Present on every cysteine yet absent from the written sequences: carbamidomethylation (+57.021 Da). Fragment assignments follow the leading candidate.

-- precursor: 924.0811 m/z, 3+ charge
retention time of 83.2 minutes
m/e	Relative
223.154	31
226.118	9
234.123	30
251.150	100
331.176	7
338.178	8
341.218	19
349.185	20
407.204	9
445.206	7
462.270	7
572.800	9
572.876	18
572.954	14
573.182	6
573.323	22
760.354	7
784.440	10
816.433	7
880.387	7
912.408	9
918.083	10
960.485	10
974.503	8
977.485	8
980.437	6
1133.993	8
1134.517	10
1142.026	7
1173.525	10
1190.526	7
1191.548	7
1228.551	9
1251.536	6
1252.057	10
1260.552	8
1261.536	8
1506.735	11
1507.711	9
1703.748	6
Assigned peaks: 223.154 [a2], 226.118 [int(PQ)], 251.150 [b2], 338.178 [b3], 407.204 [b4-H2O], 816.433 [y7], 918.083 [parent-H2O(3+)], 960.485 [y9], 1173.525 [y21(2+)], 1190.526 [y11], 1228.551 [y23-CH4SO(2+)], 1251.536 [y23-H2O(2+)], 1252.057 [y23-NH3(2+)], 1260.552 [y23(2+)], 1703.748 [y15]
Best match: LHSSPQM[Oxidation]AAQHNM[Dioxidation]VDDGSGGVEIWR
Conf.: very low, 35%
Alternative assignments: another sequence or form - medium, 65%
Neutral mass: 2769.221 Da

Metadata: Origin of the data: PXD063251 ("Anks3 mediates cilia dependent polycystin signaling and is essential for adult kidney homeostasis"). Origin (species): Mus musculus. The proteins had been digested by trypsin. Data acquired on Q Exactive Plus.